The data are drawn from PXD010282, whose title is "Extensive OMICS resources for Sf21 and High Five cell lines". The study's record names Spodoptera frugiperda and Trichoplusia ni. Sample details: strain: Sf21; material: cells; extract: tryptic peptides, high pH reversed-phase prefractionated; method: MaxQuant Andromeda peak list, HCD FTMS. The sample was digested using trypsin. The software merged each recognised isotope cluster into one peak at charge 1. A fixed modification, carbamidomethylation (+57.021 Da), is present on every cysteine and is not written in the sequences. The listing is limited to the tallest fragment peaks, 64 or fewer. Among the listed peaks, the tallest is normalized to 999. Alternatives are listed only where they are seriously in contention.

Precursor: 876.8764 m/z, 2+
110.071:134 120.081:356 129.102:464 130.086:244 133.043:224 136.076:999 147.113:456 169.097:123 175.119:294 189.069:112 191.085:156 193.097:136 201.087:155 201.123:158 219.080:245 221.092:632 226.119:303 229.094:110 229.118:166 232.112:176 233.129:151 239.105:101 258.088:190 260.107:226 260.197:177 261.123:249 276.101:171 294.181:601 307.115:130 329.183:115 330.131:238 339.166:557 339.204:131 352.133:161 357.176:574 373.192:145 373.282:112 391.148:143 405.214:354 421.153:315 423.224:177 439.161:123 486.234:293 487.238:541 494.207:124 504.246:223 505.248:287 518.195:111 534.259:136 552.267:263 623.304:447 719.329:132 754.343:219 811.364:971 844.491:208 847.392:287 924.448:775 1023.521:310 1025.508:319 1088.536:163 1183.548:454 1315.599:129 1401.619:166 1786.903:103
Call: YGMSMCVLGMAEEFK - 99%
Modified residues: only the fixed ones; Monoisotopic mass: 1751.7391 Da; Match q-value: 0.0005
Ion assignments:
- immonium F, 120.081
- y1-H2O, 129.102
- y1-NH3, 130.086
- immonium C(cam), 133.043
- immonium Y, 136.076
- y1, 147.113
- internal GM, 189.069
- internal MS-CO, 191.085
- a2, 193.097
- internal AE, 201.087
- internal MS, 219.080
- b2, 221.092
- internal CV-CO, 232.112
- internal GMS-H2O, 258.088
- internal CV, 260.107
- internal GMS, 276.101
- y2, 294.181
- internal AEE, 330.131
- b3, 352.133
- internal CVL, 373.192
- internal MCV, 391.148
- y3-H2O, 405.214
- b4-H2O, 421.153
- y3, 423.224
- b4, 439.161
- y4-H2O, 534.259
- y4, 552.267
- y5, 623.304
- y6, 754.343
- y7, 811.364
- y8, 924.448
- y9, 1023.521
- y10, 1183.548
- y12, 1401.619